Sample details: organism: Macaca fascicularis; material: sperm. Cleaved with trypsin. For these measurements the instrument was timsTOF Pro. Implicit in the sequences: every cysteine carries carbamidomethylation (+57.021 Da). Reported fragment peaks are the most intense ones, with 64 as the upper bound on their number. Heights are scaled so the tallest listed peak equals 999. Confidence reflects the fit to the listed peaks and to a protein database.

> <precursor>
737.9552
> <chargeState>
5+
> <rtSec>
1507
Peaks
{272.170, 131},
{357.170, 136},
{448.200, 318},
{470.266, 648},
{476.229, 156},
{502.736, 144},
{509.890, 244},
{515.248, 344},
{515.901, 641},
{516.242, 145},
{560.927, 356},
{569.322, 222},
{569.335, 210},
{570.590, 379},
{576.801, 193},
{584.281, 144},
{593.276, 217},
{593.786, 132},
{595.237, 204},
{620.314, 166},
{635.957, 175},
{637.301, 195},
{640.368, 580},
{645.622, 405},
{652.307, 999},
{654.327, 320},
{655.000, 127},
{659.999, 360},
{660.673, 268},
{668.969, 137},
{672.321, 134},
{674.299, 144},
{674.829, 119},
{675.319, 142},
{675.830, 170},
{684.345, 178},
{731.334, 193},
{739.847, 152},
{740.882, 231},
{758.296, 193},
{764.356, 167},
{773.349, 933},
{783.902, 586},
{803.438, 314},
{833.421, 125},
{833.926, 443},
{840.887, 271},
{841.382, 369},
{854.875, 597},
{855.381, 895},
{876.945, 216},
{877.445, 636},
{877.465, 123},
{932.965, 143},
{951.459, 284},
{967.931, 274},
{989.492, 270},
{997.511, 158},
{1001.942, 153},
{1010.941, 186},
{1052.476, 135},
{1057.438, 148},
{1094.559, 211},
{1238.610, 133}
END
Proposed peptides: {"RSEAAHPTTPHSASDYPQSVSLQSGPGHYAVPTPR": "almost certain, 99%"}
Modified residues: none
Calculated monoisotopic mass: 3684.7669 Da
Precursor neutral mass: 3684.740 Da
Order not fixed by the main ion series: R1-A5, P7-T9, P10-H11, S12-A13, S14-D15, P17-Q18, S21-Q23, S24-G25, G27-H28, P32-T33, P34-R35
Peaks accounted for:
* 272.17 = y2+ +PR
* 470.27 = y4+ +PT
* 569.34 = y5+ +V
* 640.37 = y6+ +A
* 803.44 = y7+ +Y
* 997.51 = y9+ +GH
* 1094.56 = y10+ +P
* 1238.61 = y12+ +SG
* 783.90 = y15++ +SLQ
* 833.42 = y16++ +V
* 876.95 = y17++ +S
* 989.49 = y19++ +PQ
* 660.00 = y19+++
* 515.25 = b5+
* 652.31 = b6+ +H
* 951.46 = b9+ +PTT
* 476.23 = b9++
* 593.28 = b11++ +PH
* 672.32 = b13++ +SA
* 773.35 = b15++ +SD
* 515.90 = b15+++
* 854.88 = b16++ +Y
* 1010.94 = b19++ +PQS
* 674.30 = b19+++
* 674.83 = y13-H2O++
* 675.32 = y13-NH3++
* 731.33 = b7-H2O+
* 516.24 = b10-NH3++
* 584.28 = b11-H2O++
* 764.36 = b15-H2O++
* 1001.94 = b19-H2O++
* 595.24 = PHSASD internal
* 855.38 = b16++ isotope